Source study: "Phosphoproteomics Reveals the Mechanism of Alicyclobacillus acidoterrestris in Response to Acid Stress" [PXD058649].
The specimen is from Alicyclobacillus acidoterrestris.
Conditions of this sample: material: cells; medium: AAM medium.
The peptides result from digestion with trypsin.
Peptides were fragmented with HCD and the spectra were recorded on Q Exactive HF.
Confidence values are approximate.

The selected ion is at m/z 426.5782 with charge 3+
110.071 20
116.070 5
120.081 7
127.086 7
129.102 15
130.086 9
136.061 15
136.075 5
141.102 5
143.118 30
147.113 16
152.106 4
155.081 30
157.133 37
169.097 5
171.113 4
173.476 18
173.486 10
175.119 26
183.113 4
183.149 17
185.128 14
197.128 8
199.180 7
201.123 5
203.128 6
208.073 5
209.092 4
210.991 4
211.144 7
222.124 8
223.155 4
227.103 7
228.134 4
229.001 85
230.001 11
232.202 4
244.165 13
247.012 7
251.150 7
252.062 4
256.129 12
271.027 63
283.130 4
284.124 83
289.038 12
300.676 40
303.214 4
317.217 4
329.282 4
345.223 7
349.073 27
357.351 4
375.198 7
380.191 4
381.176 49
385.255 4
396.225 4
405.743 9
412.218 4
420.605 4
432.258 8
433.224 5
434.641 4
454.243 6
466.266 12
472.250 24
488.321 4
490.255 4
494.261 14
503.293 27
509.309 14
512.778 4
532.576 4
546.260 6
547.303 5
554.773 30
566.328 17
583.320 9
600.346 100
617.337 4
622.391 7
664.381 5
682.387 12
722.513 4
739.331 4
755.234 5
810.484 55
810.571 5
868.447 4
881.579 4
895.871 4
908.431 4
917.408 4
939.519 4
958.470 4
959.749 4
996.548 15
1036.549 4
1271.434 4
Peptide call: LAPGEPLPAERK
ID confidence: 99%
Formula: C57H96N16O17; Calculated monoisotopic mass: 1276.7139 Da; Error: -0.9 ppm; Explained intensity: 40%; Stretches of unproven order: L1-A2, P6-L7
Matched peaks: {"y1-H2O": 129.10, "y1-NH3": 130.09, "y1": 147.11, "a2": 157.13, "b2": 185.13, "PGE internal": 284.12, "y5^2+": 300.68, "y2": 303.21, "PGEP internal": 381.18, "y7^2+": 405.74, "y3": 432.26, "PAER internal": 454.24, "PGEPL internal": 494.26, "y4": 503.29, "y10^2+": 547.30, "y5-NH3": 583.32, "y5": 600.35, "PLPAER internal": 664.38, "y7": 810.48, "y8": 939.52, "y9": 996.55}